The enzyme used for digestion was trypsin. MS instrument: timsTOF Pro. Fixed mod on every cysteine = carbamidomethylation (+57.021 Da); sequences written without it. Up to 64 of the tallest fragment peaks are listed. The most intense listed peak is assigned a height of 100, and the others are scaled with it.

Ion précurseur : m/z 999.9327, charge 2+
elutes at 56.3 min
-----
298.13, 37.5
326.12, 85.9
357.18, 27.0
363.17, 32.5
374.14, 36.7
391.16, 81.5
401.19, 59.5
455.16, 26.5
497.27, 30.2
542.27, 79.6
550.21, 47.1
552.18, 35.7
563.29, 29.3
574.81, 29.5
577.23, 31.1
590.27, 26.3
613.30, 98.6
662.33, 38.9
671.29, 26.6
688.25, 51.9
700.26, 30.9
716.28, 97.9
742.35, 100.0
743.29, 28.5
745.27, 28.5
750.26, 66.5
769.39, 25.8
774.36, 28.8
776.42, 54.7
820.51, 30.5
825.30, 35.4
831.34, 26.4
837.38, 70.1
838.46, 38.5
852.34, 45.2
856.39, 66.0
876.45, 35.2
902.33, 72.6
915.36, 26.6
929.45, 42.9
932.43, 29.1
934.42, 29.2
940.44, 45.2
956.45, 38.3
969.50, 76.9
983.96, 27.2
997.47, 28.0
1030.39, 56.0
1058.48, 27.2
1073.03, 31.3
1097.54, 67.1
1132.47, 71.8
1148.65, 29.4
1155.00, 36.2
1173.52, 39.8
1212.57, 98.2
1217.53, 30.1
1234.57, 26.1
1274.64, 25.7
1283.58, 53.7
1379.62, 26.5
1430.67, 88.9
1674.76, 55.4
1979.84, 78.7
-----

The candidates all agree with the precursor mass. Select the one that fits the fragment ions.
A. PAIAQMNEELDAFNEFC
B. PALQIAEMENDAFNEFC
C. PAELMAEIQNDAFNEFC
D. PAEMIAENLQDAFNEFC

Answer: D

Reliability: 0.99
Fragment ions: 298.13: b3; 326.12: y2; 357.18: internal ENL; 391.16: internal FNE; 455.16: y3; 542.27: b5; 552.18: y4-NH3; 613.30: b6; 716.28: y5; 742.35: b7; 856.39: b8; 902.33: y7; 1030.39: y8; 1097.54: b10; 1212.57: b11; 1283.58: b12; 1430.67: b13